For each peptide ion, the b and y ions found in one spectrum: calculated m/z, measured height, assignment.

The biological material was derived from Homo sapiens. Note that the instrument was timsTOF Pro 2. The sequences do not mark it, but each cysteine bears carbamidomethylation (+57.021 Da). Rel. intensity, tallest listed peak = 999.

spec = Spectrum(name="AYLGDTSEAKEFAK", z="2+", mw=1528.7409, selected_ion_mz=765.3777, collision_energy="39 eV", peakList={
    693.39: (999, "y6+"),
    1182.56: (923, "y11+"),
    1295.65: (696, "y12+"),
    348.19: (651, "b3+"),
    235.11: (636, "b2+"),
    822.44: (590, "y7+"),
    909.47: (590, "y8+"),
    520.24: (515, "b5+"),
    494.26: (439, "y4+"),
    622.36: (439, "y5+"),
    1312.61: (394, "b12+"),
    1010.52: (379, "y9+"),
    365.22: (333, "y3+"),
    405.21: (166, "b4+"),
    1125.54: (166, "y10+")
})

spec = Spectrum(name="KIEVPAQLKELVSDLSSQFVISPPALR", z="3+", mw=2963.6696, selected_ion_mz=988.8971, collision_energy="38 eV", peakList={
    674.91: (999, "b12++"),
    718.43: (685, "b13++"),
    1362.25: (598, "y25++"),
    1255.20: (578, "b23++"),
    371.23: (558, "b3+"),
    568.84: (558, "b10++"),
    983.55: (509, "b18++"),
    753.46: (450, "y7+"),
    553.35: (441, "y5+"),
    876.00: (411, "b16++"),
    775.94: (392, "b14++"),
    640.38: (372, "y6+"),
    852.53: (362, "y8+"),
    1163.16: (333, "b21++"),
    1164.15: (304, "y21++"),
    625.38: (284, "b11++"),
    1206.67: (255, "b22++"),
    456.29: (215, "y4+"),
    470.30: (215, "b4+"),
    1127.66: (215, "y10+"),
    1301.72: (215, "y12+"),
    999.60: (196, "y9+"),
    1214.69: (196, "y11+"),
    879.53: (108, "b8+"),
    1057.08: (98, "b19++"),
    1106.61: (98, "b20++")
})

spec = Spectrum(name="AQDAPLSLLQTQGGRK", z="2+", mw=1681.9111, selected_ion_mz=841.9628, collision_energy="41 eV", peakList={
    386.17: (999, "b4+"),
    646.36: (788, "y6+"),
    417.26: (596, "y4+"),
    1483.82: (596, "y14+"),
    315.13: (500, "b3+"),
    1297.76: (461, "y12+"),
    774.42: (375, "y7+"),
    909.50: (336, "b9+"),
    1037.56: (317, "b10+"),
    483.22: (269, "b5+"),
    1000.59: (269, "y9+"),
    545.32: (221, "y5+"),
    1087.62: (221, "y10+"),
    683.34: (135, "b7+"),
    596.30: (106, "b6+"),
    1200.71: (106, "y11+"),
    796.42: (96, "b8+"),
    887.51: (96, "y8+"),
    1368.80: (96, "y13+")
})

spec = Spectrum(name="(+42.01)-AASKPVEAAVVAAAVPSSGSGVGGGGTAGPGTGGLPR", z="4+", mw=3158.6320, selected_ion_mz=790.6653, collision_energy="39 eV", peakList={
    533.30: (999, "b11++"),
    568.82: (780, "b12++"),
    549.29: (624, "y13++"),
    725.38: (562, "b7+"),
    891.94: (468, "y22++"),
    483.77: (437, "b10++"),
    983.53: (429, "y11+"),
    377.71: (406, "y8++"),
    1211.61: (359, "y15+"),
    434.23: (351, "b9++"),
    754.42: (320, "y8+"),
    442.28: (312, "y4+"),
    657.37: (312, "y7+"),
    499.30: (304, "y5+"),
    1511.76: (289, "y19+"),
    639.86: (281, "b14++"),
    398.71: (219, "b8++"),
    272.17: (211, "y2+"),
    363.20: (211, "b7++"),
    1040.55: (187, "y12+"),
    811.44: (180, "y9+"),
    867.46: (180, "b9+"),
    1097.57: (180, "y13+"),
    1136.63: (180, "b12+"),
    406.22: (172, "y9++"),
    796.42: (172, "b8+"),
    941.47: (172, "y23++"),
    1598.79: (172, "y20+"),
    1278.71: (164, "b14+"),
    1377.77: (109, "b15+"),
    604.34: (86, "b13++"),
    966.53: (86, "b10+"),
    600.35: (78, "y6+"),
    882.48: (78, "y10+"),
    1060.55: (78, "b25++")
})

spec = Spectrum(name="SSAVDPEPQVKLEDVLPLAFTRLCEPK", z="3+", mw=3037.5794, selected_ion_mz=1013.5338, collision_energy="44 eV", peakList={
    460.20: (999, "b5+"),
    666.36: (999, "y11++"),
    1015.06: (999, "y17++"),
    1121.58: (703, "y9+"),
    903.47: (666, "y7+"),
    722.90: (629, "y12++"),
    1253.68: (592, "b23++"),
    1290.20: (555, "y22++"),
    533.24: (542, "y4+"),
    894.47: (506, "y15++"),
    1177.15: (456, "y20++"),
    797.90: (345, "b15++"),
    772.44: (321, "y13++"),
    452.24: (296, "y7++"),
    686.30: (284, "b7+"),
    1241.67: (284, "y21++"),
    1064.60: (271, "y18++"),
    345.18: (136, "b4+"),
    1331.71: (136, "y11+"),
    646.32: (123, "y5+"),
    829.95: (123, "y14++"),
    1398.22: (123, "b25++")
})

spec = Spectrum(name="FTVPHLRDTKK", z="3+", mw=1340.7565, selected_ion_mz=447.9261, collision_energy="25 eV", peakList={
    547.33: (999, "y9++"),
    597.85: (722, "y10++"),
    994.58: (684, "y8+"),
    497.79: (669, "y8++"),
    249.12: (446, "b2+"),
    275.21: (415, "y2+"),
    376.26: (415, "y3+"),
    449.27: (300, "y7++"),
    647.38: (284, "y5+"),
    897.53: (223, "y7+"),
    348.20: (184, "b6++"),
    760.47: (77, "y6+")
})

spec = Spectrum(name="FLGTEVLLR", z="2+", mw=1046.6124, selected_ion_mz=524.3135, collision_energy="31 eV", peakList={
    787.47: (999, "y7+"),
    500.36: (640, "y4+"),
    261.16: (380, "b2+"),
    288.20: (304, "y2+"),
    401.29: (304, "y3+"),
    730.45: (282, "y6+"),
    548.27: (271, "b5+"),
    900.55: (239, "y8+"),
    629.40: (119, "y5+")
})

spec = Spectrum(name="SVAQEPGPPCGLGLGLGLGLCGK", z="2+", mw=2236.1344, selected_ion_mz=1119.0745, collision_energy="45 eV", peakList={
    534.27: (999, "y5+"),
    874.48: (596, "y9+"),
    669.32: (504, "b7+"),
    386.20: (353, "b4+"),
    1374.72: (272, "y14+"),
    515.25: (232, "b5+"),
    1568.83: (101, "y16+")
})

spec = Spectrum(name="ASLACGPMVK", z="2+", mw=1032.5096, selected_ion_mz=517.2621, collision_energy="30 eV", peakList={
    762.36: (999, "y7+"),
    531.30: (943, "y5+"),
    691.33: (763, "y6+"),
    875.45: (562, "y8+"),
    272.16: (479, "b3+"),
    474.27: (326, "y4+"),
    343.20: (319, "b4+"),
    246.18: (215, "y2+"),
    962.48: (201, "y9+"),
    657.30: (83, "b7+")
})

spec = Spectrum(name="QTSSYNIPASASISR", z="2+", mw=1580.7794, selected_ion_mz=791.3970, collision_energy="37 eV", peakList={
    1015.55: (999, "y10+"),
    533.30: (954, "y5+"),
    788.43: (863, "y8+"),
    1178.62: (568, "y11+"),
    794.37: (545, "b7+"),
    1352.68: (272, "y13+"),
    462.27: (250, "y4+"),
    1207.56: (250, "b12+")
})

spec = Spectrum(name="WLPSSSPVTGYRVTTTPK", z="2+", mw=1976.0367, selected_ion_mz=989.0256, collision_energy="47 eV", peakList={
    345.21: (999, "y3+"),
    300.17: (538, "b2+"),
    1012.51: (527, "b10+"),
    658.32: (274, "b6+"),
    1123.61: (263, "y10+"),
    244.17: (252, "y2+"),
    1319.73: (230, "y12+"),
    1580.83: (230, "y15+"),
    1677.88: (121, "y16+"),
    965.54: (110, "y8+"),
    1406.76: (110, "y13+"),
    1430.74: (110, "b13+")
})

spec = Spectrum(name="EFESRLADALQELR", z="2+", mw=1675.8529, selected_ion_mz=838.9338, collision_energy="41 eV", peakList={
    288.20: (999, "y2+"),
    729.43: (956, "y6+"),
    417.25: (840, "y3+"),
    1260.62: (536, "b11+"),
    948.44: (362, "b8+"),
    545.30: (333, "y4+"),
    915.49: (319, "y8+"),
    1028.57: (174, "y9+"),
    833.42: (159, "b7+"),
    1019.48: (145, "b9+"),
    1389.66: (145, "b12+")
})

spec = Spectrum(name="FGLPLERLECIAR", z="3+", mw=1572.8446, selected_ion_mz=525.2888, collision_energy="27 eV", peakList={
    628.84: (999, "y10++"),
    580.32: (347, "y9++"),
    761.40: (347, "y6+"),
    713.90: (319, "y12++"),
    318.18: (208, "b3+"),
    459.25: (173, "y7++"),
    205.10: (166, "b2+"),
    523.77: (139, "y8++"),
    519.27: (76, "y4+"),
    359.24: (69, "y3+")
})

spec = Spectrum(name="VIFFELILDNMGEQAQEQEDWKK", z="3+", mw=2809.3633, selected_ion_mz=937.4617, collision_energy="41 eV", peakList={
    1299.61: (999, "y21++"),
    1031.48: (723, "y17++"),
    803.86: (680, "y13++"),
    481.73: (612, "y7++"),
    1090.52: (603, "y8+"),
    360.23: (560, "b3+"),
    974.94: (560, "y16++"),
    1418.65: (465, "y11+"),
    213.16: (422, "b2+"),
    749.42: (422, "b6+"),
    1475.68: (422, "y12+"),
    705.36: (362, "y5+"),
    1226.08: (362, "y20++"),
    636.34: (344, "b5+"),
    1152.54: (344, "y19++"),
    1088.02: (336, "y18++"),
    576.31: (293, "y4+"),
    461.29: (284, "y3+"),
    545.76: (250, "y8++"),
    581.28: (241, "y9++"),
    918.40: (241, "y15++"),
    1335.70: (241, "b11+"),
    862.51: (198, "b7+"),
    833.42: (112, "y6+"),
    962.46: (112, "y7+"),
    1356.15: (95, "y22++"),
    860.88: (86, "y14++"),
    1289.61: (86, "y10+")
})